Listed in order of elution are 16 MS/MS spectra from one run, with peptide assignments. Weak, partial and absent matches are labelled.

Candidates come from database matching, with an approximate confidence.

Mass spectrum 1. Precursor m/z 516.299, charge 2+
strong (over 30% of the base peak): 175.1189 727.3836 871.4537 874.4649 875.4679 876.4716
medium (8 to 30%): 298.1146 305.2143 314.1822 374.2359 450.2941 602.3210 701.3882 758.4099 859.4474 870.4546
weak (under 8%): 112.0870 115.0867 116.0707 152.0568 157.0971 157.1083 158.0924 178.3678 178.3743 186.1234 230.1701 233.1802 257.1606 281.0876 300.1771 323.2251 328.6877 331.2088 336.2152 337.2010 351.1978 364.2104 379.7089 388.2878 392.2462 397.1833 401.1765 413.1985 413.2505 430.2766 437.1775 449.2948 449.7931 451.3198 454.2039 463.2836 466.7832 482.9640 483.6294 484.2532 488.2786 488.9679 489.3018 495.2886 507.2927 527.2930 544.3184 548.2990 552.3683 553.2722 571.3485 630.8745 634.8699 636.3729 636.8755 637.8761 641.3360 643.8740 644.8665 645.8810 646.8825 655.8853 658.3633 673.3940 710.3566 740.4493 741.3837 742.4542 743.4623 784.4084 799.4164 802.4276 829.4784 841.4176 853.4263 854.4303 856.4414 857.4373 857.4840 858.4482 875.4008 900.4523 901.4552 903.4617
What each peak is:
y1 +R 175.12
y3 +GV 331.21
b4 701.39
b5 +G 758.41
b6 +V 857.48
y1-H2O 157.11
y1-NH3 158.09
y2-NH3 257.16
y3-NH3 314.18
b5-NH3 741.38
a4 673.39
p-H2O^2+ 507.29
R-NH3 immonium 112.09
tag ion 305.21
ID: [TMTpro]-ANNPGVR (likely)

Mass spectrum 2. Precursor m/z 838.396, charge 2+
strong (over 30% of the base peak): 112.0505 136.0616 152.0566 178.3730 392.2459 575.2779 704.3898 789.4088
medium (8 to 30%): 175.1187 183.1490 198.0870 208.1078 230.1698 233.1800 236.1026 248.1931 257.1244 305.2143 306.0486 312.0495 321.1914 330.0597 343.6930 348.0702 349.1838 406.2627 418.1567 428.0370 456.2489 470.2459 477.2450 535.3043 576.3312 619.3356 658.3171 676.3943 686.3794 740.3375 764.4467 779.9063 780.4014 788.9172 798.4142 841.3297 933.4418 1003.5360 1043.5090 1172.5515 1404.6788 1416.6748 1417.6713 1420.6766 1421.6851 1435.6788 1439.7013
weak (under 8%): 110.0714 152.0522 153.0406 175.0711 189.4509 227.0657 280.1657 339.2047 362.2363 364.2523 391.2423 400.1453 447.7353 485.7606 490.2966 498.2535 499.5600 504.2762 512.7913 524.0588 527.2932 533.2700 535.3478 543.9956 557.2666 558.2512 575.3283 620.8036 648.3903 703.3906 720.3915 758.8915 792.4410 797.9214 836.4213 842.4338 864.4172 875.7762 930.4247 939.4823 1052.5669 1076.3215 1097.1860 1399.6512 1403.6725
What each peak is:
y1 +R 175.12
y3 +SS 349.18
y5 +PE 575.28
b1 +[TMTpro]-T 406.26
b2 +E 535.30
b3 +L 648.39
b5 +GS 792.44
y5-H2O 557.27
y5-NH3 558.25
y6-H3PO4 658.32
y9-H3PO4 930.42
y10-H3PO4 1043.51
y11-H3PO4 1172.55
b7-H3PO4 1003.54
a5 764.45
p-H3PO4^2+ 789.41
tag ion 305.21
ID: [TMTpro]-TELGSQT[Phospho]PESSR (near certain)

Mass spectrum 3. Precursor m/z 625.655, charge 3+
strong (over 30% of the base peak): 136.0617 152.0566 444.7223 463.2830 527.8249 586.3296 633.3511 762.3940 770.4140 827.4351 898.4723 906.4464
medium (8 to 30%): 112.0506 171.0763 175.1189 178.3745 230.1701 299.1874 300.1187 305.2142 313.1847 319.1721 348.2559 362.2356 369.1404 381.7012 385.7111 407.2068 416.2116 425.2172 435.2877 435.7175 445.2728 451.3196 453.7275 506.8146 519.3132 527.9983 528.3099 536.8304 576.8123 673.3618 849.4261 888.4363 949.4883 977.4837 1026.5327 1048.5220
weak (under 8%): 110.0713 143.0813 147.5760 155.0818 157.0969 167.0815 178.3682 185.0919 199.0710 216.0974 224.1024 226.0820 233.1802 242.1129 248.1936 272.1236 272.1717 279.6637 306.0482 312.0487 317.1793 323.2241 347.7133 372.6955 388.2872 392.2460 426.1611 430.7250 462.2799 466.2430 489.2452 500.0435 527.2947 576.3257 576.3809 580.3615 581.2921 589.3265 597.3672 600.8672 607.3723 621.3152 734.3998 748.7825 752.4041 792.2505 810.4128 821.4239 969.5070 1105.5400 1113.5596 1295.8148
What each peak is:
y1 +R 175.12
y2 +P 272.17
y7^2+ 416.21
y8 +G 888.44
y8^2+ 444.72
y11 +PGA 1113.56
b3 +[TMTpro]-AEA 576.33
b5 +EG 762.39
y7-H2O^2+ 407.21
y8-H2O^2+ 435.72
b7-H2O 898.47
b8-H2O 969.51
b9-H2O 1026.53
a1 348.26
a5 734.40
tag ion 305.21
ID: [TMTpro]-AEAEGPGAGTARAC[Carbamidomethyl]PR (very likely)

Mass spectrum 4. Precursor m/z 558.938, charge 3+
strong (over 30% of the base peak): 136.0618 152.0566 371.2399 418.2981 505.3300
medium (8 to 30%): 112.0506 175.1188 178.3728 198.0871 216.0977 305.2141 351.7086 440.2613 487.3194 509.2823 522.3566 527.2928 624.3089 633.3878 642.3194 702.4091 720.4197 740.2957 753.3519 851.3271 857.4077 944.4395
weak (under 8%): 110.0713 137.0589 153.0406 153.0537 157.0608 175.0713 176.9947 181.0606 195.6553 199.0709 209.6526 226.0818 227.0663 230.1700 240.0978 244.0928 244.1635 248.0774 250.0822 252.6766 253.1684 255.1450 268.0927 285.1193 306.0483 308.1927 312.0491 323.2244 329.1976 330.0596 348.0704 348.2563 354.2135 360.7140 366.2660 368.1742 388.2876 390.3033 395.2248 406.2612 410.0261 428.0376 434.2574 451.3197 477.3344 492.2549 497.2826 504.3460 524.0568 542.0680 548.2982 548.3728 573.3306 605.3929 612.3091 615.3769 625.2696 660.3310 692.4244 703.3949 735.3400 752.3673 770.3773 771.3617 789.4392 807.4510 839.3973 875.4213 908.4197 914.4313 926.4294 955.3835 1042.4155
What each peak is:
y1 +R 175.12
y3 +PV 371.24
y5 +SS[Phospho] 625.27
y6 +D 740.30
y8 +SQ 955.38
y9 +S 1042.42
b1 +[TMTpro]-L 418.30
b2 +S 505.33
b3 +Q 633.39
b4 +S 720.42
b5 +S 807.45
y3-NH3 354.21
y4-H3PO4 440.26
y5-H3PO4 527.29
y6-H3PO4 642.32
y7-H3PO4 770.38
y7-NH3 851.33
y8-H3PO4 857.41
y9-H3PO4 944.44
b2-H2O 487.32
b3-H2O 615.38
b4-H2O 702.41
b4-NH3 703.39
b5-H2O 789.44
a1 390.30
a2 477.33
a3 605.39
a4 692.42
internal SS-H2O 157.06
internal SS 175.07
internal SQ-H2O 198.09
internal SQ 216.10
internal QD 244.09
tag ion 305.21
ID: [TMTpro]-LSQSSQDSS[Phospho]PVR (very likely)

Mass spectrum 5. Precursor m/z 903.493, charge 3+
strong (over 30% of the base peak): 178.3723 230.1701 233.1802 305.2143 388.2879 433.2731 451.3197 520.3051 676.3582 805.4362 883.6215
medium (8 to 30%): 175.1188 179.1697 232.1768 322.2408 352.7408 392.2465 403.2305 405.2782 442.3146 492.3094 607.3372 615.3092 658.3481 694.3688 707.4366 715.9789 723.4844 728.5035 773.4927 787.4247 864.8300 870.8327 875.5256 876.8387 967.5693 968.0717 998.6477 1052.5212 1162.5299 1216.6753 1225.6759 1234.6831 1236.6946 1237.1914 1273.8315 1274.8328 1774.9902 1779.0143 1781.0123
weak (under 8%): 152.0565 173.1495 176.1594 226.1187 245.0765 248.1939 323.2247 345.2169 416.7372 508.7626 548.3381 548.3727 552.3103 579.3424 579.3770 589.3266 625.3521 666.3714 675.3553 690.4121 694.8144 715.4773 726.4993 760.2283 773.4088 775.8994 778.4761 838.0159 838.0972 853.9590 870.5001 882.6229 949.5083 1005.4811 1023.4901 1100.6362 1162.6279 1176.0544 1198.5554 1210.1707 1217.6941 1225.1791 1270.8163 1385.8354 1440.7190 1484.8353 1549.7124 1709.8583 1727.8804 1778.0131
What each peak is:
y1 +K[TMTpro] 451.32
y2 +K[TMTpro] 883.62
y2^2+ 442.31
y3 +D 998.65
y4^2+ +K[TMTpro] 715.98
y5^2+ +D 773.49
y6^2+ +E 838.02
y8^2+ +PY 968.07
b1 +[TMTpro]-Q 433.27
b2 +S 520.31
b3 +S 607.34
b3-H2O 589.33
b4-H3PO4 676.36
b5-H3PO4 773.41
b10-H3PO4 1727.88
a1 405.28
a2 492.31
a3 579.34
p-H3PO4^3+ 870.83
internal PYEDK[TMTpro]D 1052.52
tag ion 305.21
ID: [TMTpro]-QSSS[Phospho]PYEDK[TMTpro]DK[TMTpro]K[TMTpro] (very likely)

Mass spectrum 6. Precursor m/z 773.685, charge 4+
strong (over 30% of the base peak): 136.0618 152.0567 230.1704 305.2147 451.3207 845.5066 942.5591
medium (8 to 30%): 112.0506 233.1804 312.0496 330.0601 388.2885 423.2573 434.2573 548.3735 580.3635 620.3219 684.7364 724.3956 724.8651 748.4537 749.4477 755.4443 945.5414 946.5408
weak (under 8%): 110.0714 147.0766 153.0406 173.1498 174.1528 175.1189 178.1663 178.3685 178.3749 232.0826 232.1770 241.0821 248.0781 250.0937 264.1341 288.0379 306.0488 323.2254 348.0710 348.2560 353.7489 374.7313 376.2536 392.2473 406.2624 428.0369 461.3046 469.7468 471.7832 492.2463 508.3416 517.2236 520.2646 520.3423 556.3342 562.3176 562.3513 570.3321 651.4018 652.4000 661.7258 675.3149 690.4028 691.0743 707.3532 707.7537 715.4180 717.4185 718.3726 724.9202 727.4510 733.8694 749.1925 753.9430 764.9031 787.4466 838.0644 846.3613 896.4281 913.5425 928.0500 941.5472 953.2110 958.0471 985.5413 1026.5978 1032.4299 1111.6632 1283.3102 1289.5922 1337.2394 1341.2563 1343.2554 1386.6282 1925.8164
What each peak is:
y1 +K[TMTpro] 451.32
y2 +E 580.36
y3 +A 651.40
y4 +P 748.45
y4^2+ 374.73
y5 +P 845.51
y5^2+ 423.26
y6 +P 942.56
y6^2+ 471.78
b1 +[TMTpro]-E 434.26
b3 +AD 620.32
b4 +S 707.35
b5^2+ +K[TMTpro] 570.33
b10^3+ 661.73
y2-H2O 562.35
y12-H3PO4^2+ 928.05
b11-H3PO4^2+ 1026.60
a1 406.26
p-H3PO4^4+ 749.19
internal PPPAE 492.25
tag ion 305.21
p-H3PO4^4+ 13C 749.45
ID: [TMTpro]-EADSK[TMTpro]PVSQK[TMTpro]S[Phospho]PPPAEK[TMTpro] (likely) or [TMTpro]-EADSK[TMTpro]PVS[Phospho]QK[TMTpro]SPPPAEK[TMTpro] (long shot)

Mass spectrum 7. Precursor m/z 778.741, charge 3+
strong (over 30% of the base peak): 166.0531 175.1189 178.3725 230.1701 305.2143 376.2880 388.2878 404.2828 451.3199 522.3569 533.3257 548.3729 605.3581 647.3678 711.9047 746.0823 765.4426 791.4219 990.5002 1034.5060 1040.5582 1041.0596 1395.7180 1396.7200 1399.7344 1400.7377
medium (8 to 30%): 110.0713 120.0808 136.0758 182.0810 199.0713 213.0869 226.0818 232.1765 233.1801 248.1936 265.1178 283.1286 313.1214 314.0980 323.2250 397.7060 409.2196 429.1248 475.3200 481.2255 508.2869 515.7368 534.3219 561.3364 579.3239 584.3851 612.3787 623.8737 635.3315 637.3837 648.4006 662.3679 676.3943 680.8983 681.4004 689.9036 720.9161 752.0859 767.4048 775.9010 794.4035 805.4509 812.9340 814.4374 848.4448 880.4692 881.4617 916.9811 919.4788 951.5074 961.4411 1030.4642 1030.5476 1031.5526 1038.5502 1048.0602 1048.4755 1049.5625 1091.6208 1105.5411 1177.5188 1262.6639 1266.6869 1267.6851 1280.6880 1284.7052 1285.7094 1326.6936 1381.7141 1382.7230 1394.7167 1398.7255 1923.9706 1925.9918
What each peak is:
y1 +R 175.12
y3 +SF 409.22
y4 +V 508.29
y5 +A 579.32
y7 +TS 767.40
b1 +[TMTpro]-V 404.28
b2 +A 475.32
b3 +H 612.38
b5 +SD 814.44
b6^2+ +K[TMTpro] 623.87
b13 1925.99
y10-H3PO4 990.50
y11-H3PO4^2+ 711.90
y13-H3PO4^2+ 812.93
y14-H3PO4^2+ 881.46
y15-H3PO4^2+ 916.98
b4-H2O 681.40
b9-NH3^2+ 775.90
a1 376.29
a3 584.39
p-H3PO4^3+ 746.08
H immonium 110.07
F immonium 120.08
tag ion 305.21
ID: [TMTpro]-VAHSDK[TMTpro]PGS[Phospho]TSAVSFR (very likely)

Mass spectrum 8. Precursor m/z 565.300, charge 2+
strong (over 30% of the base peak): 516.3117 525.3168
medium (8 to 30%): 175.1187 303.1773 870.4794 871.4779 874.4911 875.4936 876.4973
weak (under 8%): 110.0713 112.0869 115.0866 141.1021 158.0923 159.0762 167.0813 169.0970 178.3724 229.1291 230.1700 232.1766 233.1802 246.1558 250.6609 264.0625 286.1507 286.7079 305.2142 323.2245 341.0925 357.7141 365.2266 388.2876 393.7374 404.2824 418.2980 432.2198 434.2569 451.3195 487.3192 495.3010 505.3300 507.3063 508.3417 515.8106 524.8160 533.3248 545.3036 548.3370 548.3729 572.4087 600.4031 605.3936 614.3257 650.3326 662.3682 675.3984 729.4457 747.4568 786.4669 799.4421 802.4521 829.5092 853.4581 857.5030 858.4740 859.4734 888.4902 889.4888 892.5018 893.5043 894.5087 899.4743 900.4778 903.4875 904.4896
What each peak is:
y1 +R 175.12
y2 +A 246.16
y3 +G 303.18
y4 +E 432.22
y5 +L 545.30
b1 +[TMTpro]-L 418.30
y1-NH3 158.09
y2-NH3 229.13
y3-NH3 286.15
y6-H3PO4 614.33
b2-H3PO4 487.32
b3-H3PO4 600.40
b4-H3PO4 729.45
b5-H3PO4 786.47
b6-H3PO4 857.50
p-H3PO4^2+ 516.31
R-NH3 immonium 112.09
tag ion 305.21
ID: [TMTpro]-LS[Phospho]LEGAR (near certain)

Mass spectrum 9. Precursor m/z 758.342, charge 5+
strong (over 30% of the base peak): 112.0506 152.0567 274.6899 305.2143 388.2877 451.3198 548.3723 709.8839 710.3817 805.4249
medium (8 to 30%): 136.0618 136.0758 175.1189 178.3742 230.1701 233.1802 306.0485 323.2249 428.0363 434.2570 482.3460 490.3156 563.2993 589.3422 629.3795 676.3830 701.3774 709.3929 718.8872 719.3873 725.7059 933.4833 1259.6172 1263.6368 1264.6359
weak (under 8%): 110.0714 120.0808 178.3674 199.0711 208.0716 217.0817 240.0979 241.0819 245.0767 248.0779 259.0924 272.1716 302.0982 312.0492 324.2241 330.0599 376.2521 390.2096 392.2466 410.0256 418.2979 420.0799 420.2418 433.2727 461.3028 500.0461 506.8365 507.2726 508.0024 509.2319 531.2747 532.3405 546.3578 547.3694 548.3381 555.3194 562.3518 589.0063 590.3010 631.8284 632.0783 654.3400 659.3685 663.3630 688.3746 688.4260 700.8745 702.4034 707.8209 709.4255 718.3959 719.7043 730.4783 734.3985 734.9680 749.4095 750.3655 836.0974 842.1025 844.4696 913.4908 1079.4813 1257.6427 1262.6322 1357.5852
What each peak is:
y1 +K[TMTpro] 451.32
y2 +P 548.37
y2^2+ 274.69
y3^2+ +V 324.22
b1 +[TMTpro]-E 434.26
b2 +E 563.30
b3 +L 676.38
b4 +E 805.42
b5 +Q 933.48
b8 +QT[Phospho]D 1357.59
b8-H3PO4 1259.62
internal DGE 302.10
internal DDK[TMTpro] 663.36
internal K[TMTpro]DGE 734.40
tag ion 305.21
ID: [TMTpro]-EELEQQT[Phospho]DGDC[Carbamidomethyl]DEEDDDK[TMTpro]DGEVPK[TMTpro] (very likely)

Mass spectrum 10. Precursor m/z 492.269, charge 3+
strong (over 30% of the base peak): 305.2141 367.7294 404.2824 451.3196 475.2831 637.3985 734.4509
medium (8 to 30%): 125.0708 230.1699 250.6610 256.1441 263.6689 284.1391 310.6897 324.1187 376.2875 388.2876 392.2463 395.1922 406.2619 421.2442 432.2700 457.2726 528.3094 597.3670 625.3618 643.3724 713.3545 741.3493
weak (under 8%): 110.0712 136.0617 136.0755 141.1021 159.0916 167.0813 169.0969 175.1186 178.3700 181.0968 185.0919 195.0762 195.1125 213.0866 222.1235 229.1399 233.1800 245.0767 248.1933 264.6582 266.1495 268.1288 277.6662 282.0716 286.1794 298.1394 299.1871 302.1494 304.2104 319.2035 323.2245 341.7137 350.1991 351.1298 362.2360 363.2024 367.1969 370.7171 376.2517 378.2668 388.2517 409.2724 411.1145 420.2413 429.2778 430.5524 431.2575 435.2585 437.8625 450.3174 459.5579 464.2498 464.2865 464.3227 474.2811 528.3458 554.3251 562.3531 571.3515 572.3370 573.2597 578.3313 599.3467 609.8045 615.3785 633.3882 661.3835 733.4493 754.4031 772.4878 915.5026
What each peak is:
y1 +K[TMTpro] 451.32
y2 +W 637.40
y2^2+ 319.20
y3 +P 734.45
y3^2+ 367.73
b1 +[TMTpro]-T 406.26
b2 +S[Phospho] 573.26
b4 +PA 741.35
y2-NH3^2+ 310.69
b2-H3PO4 475.28
b3-H3PO4 572.34
b4-H3PO4 643.37
a1 378.27
a4 713.35
internal PA-CO 141.10
internal PA 169.10
internal PW-CO 256.14
internal PAP 266.15
internal PW 284.14
W immonium 159.09
tag ion 305.21
ID: [TMTpro]-TS[Phospho]PAPWK[TMTpro] (near certain)

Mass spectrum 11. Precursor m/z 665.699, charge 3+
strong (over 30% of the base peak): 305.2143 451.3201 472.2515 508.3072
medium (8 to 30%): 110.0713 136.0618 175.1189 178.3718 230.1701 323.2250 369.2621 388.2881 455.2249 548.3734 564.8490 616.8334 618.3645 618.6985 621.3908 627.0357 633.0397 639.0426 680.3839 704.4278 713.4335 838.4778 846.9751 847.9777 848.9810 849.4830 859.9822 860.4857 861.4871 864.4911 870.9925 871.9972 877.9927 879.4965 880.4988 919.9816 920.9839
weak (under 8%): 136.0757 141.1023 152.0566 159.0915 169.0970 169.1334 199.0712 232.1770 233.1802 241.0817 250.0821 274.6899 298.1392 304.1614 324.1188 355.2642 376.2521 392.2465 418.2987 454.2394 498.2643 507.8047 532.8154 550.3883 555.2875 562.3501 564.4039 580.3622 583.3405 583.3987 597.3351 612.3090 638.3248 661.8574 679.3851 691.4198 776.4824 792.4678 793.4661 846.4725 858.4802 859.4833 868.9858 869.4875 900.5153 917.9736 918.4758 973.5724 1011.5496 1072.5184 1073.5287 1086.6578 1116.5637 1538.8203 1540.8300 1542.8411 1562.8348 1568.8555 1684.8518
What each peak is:
y1 +R 175.12
y2 +E 304.16
y4 +PA 472.25
b1^2+ +[TMTpro]-K[TMTpro] 369.26
b3^2+ +YD 508.31
b4^2+ +I 564.85
b5^2+ +I 621.39
b9^2+ 846.47
y4-H2O 454.24
y4-NH3 455.22
y5-H3PO4 555.29
b7-H3PO4^2+ 713.43
p-H3PO4^3+ 633.04
internal PAE 298.14
Y immonium 136.08
tag ion 305.21
b9^2+ 13C 846.98
ID: [TMTpro]-K[TMTpro]YDIITT[Phospho]PAER (very likely)

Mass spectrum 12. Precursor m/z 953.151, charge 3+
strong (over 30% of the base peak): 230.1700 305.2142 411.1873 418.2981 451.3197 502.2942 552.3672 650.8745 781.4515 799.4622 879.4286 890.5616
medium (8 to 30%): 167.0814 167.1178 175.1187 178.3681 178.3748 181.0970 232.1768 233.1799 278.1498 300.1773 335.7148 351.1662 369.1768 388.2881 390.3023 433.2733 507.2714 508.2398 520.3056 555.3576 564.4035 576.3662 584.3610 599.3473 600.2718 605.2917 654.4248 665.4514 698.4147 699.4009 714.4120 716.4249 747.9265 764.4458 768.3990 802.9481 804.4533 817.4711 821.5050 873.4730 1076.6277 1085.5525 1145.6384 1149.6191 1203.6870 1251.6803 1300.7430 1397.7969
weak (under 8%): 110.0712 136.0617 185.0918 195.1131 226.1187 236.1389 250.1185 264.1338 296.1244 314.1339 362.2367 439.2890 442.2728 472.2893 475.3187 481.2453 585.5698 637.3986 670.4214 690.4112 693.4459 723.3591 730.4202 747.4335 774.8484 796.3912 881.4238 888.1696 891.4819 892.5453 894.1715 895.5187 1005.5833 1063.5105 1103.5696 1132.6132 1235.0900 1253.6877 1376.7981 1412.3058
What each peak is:
y1 +K[TMTpro] 451.32
y2 +T 552.37
y3 +L 665.45
y5 +PQ 890.56
y6 +D 1005.58
y8 +PT 1203.69
y9 +P 1300.74
y9^2+ 650.87
y10 +P 1397.80
y10^2+ 699.40
y11^2+ +P 747.93
b1 +[TMTpro]-G 362.24
b2 +A 433.27
b3 +S[Phospho] 600.27
b5 +PV 796.39
b3-H3PO4 502.29
b4-H3PO4 599.35
b5-H3PO4 698.41
b6-H3PO4 799.46
b6-H2O 879.43
b8-H3PO4 1063.51
a5 768.40
internal PTD-H2O 296.12
internal PTD 314.13
internal PPTD 411.19
internal PPPTD 508.24
internal PPPPTD 605.29
tag ion 305.21
ID: [TMTpro]-GAS[Phospho]PVTPS[Phospho]TTPPPPTDPQLTK[TMTpro] (long shot) or [TMTpro]-GAS[Phospho]PVT[Phospho]PSTTPPPPTDPQLTK[TMTpro] (long shot) or [TMTpro]-GAS[Phospho]PVTPSTT[Phospho]PPPPTDPQLTK[TMTpro] (long shot) or [TMTpro]-GAS[Phospho]PVTPST[Phospho]TPPPPTDPQLTK[TMTpro] (long shot)

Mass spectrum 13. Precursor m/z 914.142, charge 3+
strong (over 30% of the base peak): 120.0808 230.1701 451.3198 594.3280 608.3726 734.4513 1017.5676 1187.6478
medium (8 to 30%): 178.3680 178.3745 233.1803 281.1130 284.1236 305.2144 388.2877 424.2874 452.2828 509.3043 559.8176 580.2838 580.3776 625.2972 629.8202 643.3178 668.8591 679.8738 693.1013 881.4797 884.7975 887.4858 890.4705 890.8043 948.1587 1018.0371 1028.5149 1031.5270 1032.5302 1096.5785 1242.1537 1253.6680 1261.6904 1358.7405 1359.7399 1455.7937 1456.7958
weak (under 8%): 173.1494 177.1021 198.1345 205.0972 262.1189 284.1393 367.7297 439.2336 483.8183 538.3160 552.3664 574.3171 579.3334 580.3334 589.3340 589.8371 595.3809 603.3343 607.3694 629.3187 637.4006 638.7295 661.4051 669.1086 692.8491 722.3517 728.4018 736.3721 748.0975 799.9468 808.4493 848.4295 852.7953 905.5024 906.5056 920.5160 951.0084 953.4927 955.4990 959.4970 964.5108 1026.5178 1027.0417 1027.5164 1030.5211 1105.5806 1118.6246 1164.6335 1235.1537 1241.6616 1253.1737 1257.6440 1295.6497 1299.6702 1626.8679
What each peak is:
y1 +K[TMTpro] 451.32
y2 +W 637.40
y3 +P 734.45
y3^2+ 367.73
y5 +GE 920.52
y6 +P 1017.57
y7 +F 1164.63
y8 +P 1261.69
y9 +P 1358.74
y9^2+ 679.87
y10 +P 1455.79
y10^2+ 728.40
b1 +[TMTpro]-F 452.28
b2 +G 509.30
b3 +V 608.37
b6 +PAE 905.50
b8 +GR 1118.62
b8^2+ 559.82
b9^2+ +S[Phospho] 643.32
y16-H3PO4^2+ 1018.04
b9-H3PO4 1187.65
b9-H3PO4^2+ 594.33
b15-H3PO4^2+ 890.47
a1 424.29
a3 580.38
p-H3PO4^3+ 881.48
internal PGE 284.12
internal PW 284.14
internal PPPF 439.23
internal PPFPGE 625.30
F immonium 120.08
tag ion 305.21
b6 13C 906.51
y9 13C 1359.74
y10 13C 1456.80
ID: [TMTpro]-FGVPAEGRS[Phospho]PPPFPGEPWK[TMTpro] (near certain)

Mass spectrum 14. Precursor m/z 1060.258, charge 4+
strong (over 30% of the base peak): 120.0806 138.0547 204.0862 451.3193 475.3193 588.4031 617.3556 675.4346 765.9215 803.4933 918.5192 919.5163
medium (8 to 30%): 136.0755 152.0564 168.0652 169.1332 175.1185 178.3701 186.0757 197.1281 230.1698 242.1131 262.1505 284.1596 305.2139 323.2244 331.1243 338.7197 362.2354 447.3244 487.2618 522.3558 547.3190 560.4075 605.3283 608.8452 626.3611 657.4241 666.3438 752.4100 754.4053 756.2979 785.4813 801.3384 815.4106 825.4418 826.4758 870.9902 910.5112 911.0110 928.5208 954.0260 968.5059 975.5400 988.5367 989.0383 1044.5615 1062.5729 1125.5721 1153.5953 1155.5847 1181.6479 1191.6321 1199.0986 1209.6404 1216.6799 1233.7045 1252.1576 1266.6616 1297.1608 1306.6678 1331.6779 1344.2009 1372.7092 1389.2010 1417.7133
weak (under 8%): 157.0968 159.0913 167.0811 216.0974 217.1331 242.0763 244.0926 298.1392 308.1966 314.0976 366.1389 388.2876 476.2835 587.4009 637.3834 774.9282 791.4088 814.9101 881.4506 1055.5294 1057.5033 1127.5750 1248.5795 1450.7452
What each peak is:
y1 +R 175.12
y2 +S 262.15
y4 +TL 476.28
y5 +A 547.32
y12 1331.68
y12^2+ 666.34
y15^2+ +PAE 814.91
y18^2+ +PPL 968.51
b1 +[TMTpro]-G 362.24
b2 +L 475.32
b3 +L 588.40
b4 +S 675.43
b5 +Q 803.49
y8-H3PO4 826.48
y12-H3PO4 1233.70
y12-H3PO4^2+ 617.36
y15-H3PO4^2+ 765.92
y17-H3PO4^2+ 870.99
y18-H3PO4^2+ 919.52
y24-NH3^2+ 1248.58
b4-H2O 657.42
b5-H2O 785.48
b8-NH3 1044.56
b9-NH3 1191.63
a2 447.32
a3 560.41
internal PV-CO 169.13
internal PV 197.13
internal SQ 216.10
internal GGE 244.09
internal PVS 284.16
internal PAE 298.14
internal PPL 308.20
internal SGGE 331.12
internal PPLPAE 605.33
F immonium 120.08
tag ion 305.21
y15^2+ 13C 815.41
ID: [TMTpro]-GLLSQNGSFGPS[Phospho]PVSGGEC[Carbamidomethyl]SPPLPAEPPGRPLS[Phospho]ATLSR (toss-up) or [TMTpro]-GLLSQNGSFGPSPVSGGEC[Carbamidomethyl]S[Phospho]PPLPAEPPGRPLS[Phospho]ATLSR (long shot) or [TMTpro]-GLLSQNGSFGPSPVS[Phospho]GGEC[Carbamidomethyl]SPPLPAEPPGRPLS[Phospho]ATLSR (long shot)

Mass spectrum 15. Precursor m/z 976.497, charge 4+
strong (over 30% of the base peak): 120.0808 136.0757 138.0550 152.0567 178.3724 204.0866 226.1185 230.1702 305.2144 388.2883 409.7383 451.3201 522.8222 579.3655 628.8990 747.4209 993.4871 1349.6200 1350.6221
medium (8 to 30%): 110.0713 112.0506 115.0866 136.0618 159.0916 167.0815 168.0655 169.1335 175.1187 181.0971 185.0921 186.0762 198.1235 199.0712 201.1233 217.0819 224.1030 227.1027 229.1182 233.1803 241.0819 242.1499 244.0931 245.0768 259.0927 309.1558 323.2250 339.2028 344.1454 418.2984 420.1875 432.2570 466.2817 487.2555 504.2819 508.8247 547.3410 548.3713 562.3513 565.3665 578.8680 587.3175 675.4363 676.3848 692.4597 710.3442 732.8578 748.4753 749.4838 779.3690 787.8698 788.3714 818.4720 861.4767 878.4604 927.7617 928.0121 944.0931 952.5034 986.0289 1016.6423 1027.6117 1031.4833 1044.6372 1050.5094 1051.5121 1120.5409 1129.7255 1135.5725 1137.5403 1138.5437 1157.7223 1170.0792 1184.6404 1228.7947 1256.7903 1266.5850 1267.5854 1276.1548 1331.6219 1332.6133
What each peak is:
y1 +K[TMTpro] 451.32
y3 +LQ 692.46
y4 +G 749.48
b4 818.47
b4^2+ 409.74
b5^2+ +L 466.28
b6 +L 1044.64
b6^2+ 522.82
b7 +I 1157.72
b7^2+ 579.37
b8 +V 1256.79
b8^2+ 628.90
y2-NH3 562.35
b6-NH3 1027.61
a6 1016.64
a7 1129.73
a8 1228.79
tag ion 305.21
ID: [TMTpro]-RLEDLLIVIS[Phospho]DS[Phospho]DGEETK[TMTpro]EENGLQK[TMTpro] (toss-up) or [TMTpro]-RLEDLLIVIS[Phospho]DSDGEET[Phospho]K[TMTpro]EENGLQK[TMTpro] (long shot) or [TMTpro]-RLEDLLIVISDS[Phospho]DGEET[Phospho]K[TMTpro]EENGLQK[TMTpro] (long shot)

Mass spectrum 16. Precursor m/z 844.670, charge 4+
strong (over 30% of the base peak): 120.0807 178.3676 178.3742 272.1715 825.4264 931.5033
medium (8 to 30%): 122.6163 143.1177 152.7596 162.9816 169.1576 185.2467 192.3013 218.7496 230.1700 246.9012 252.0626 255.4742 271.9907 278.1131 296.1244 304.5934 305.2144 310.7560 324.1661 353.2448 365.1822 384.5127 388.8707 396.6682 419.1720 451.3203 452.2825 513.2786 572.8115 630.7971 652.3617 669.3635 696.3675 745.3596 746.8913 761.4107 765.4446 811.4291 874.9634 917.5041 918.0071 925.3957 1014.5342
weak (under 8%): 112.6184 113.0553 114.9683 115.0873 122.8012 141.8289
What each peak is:
y2 +PR 272.17
b1 +[TMTpro]-F 452.28
b3 +AE 652.36
b4 +L 765.44
b11^2+ 825.43
b12^2+ +V 874.96
b13^2+ +L 931.50
y5-H3PO4 513.28
b15-H3PO4^2+ 1014.53
F immonium 120.08
tag ion 305.21
ID: [TMTpro]-FAELPEFRPEEVLPS[Phospho]PTLQSLATS[Phospho]PR (toss-up) or [TMTpro]-FAELPEFRPEEVLPSPTLQS[Phospho]LATS[Phospho]PR (long shot) or [TMTpro]-FAELPEFRPEEVLPSPT[Phospho]LQSLATS[Phospho]PR (long shot)

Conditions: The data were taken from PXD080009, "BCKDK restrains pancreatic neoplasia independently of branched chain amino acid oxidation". Species of origin: Mus musculus. Sample details: material: pancreas tissue; extract: phosphopeptide enrichment (Fe-NTA). Digested with trypsin. Precursors were fragmented using HCD; instrument: Orbitrap Fusion Lumos.